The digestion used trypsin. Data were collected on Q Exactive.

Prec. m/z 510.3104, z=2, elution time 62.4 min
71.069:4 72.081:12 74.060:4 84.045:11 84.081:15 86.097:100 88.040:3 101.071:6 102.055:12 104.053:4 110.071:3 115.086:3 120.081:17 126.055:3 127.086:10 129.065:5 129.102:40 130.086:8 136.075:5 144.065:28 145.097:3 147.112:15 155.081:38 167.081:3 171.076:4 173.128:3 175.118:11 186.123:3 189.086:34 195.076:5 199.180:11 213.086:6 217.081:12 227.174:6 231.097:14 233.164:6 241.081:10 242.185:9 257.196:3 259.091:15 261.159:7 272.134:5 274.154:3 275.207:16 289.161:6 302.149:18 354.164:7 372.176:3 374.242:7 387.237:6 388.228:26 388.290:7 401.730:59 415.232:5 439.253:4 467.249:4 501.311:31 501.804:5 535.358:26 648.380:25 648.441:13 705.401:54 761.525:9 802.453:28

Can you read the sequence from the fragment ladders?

The precursor ion at m/z 510.3104 carries charge 2+, so its neutral mass is 1018.606 Da.

y-ion ladder, read starting at the C-terminus, from H2O plus a proton (19.018):
y1 147.112: +128.094 = K
y2 275.207: +128.095 = K
y3 388.290: +113.083 = L/I
y4 535.358: +147.068 = F
y5 648.441: +113.083 = L/I
y6 761.525: +113.084 = L/I
MH+ exceeds the last y ion by 258.09, corresponding to maybe E + E

From the N-terminus, the b series, with one proton (1.007) as its origin:
b2 259.091: +258.084 = maybe E + E
b3 372.176: +113.085 = L/I

Reading, N- to C-terminus: [gap 258.084]LLFLKK (unresolved stretches are given as masses). Mass does not tell L from I, so L stands for either.

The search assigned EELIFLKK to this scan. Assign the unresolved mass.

258.084 Da is EE, whose residues add up to 258.085.
Whole peptide: calculated 1018.606 Da, measured 1018.606.

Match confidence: confident
Ion assignments: 84.045 = imm E-H2O; 84.081 = imm K-NH3; 86.097 = imm L/I; 102.055 = a1; 120.081 = imm F; 129.102 = y1-H2O; 130.086 = y1-NH3; 147.112 = y1; 231.097 = a2; 241.081 = b2-H2O; 257.196 = y2-H2O; 259.091 = b2; 275.207 = y2; 354.164 = b3-H2O; 372.176 = b3; 374.242 = int. LIF; 388.290 = y3; 467.249 = b4-H2O; 535.358 = y4; 648.441 = y5; 761.525 = y6
Looks chimeric with: DTPGFIVNR (2+, m/z 509.77): 175.118 = y1; 217.081 = b2; 289.161 = y2; 388.228 = y3; 501.311 = y4; 648.380 = y5; 705.401 = y6; 802.453 = y7